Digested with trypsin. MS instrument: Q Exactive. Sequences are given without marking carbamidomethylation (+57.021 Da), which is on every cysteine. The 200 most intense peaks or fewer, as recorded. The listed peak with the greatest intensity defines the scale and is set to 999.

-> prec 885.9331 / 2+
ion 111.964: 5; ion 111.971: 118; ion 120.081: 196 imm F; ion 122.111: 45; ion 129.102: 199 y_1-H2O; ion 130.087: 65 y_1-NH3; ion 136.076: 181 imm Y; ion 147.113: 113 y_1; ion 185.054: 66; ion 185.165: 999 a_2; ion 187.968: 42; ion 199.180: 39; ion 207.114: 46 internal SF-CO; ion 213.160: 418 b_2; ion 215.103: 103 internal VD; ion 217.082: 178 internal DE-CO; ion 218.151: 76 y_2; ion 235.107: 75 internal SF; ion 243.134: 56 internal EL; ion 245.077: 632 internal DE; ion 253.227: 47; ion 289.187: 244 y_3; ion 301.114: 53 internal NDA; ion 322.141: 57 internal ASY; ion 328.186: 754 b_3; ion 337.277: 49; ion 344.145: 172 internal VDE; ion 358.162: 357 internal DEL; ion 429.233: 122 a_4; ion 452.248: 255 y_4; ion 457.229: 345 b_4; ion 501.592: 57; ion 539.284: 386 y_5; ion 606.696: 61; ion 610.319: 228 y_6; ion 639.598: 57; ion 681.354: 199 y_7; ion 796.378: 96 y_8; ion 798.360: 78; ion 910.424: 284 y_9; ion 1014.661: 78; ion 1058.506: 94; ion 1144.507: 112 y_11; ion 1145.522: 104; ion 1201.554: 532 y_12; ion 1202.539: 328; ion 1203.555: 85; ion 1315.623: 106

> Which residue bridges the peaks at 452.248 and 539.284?
Observed difference: 87.036. Matching residue: serine (S). Residue mass: 87.032.

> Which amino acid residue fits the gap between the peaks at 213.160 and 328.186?
Observed difference: 115.026. Matching residue: aspartate (D). Residue mass: 115.027.

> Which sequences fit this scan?
LVDELGSFNDAASYAAK
Match confidence: 99%

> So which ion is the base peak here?
m/z 185.165 = a_2; the first 2 residues (LV), charge 1+, minus CO.

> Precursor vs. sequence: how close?
Calc. m/z 885.9309, error +2.5 ppm.

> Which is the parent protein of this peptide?
Signal peptide peptidase SppA (sppA, S5ZZ90, Treponema pedis), residues 523 to 539.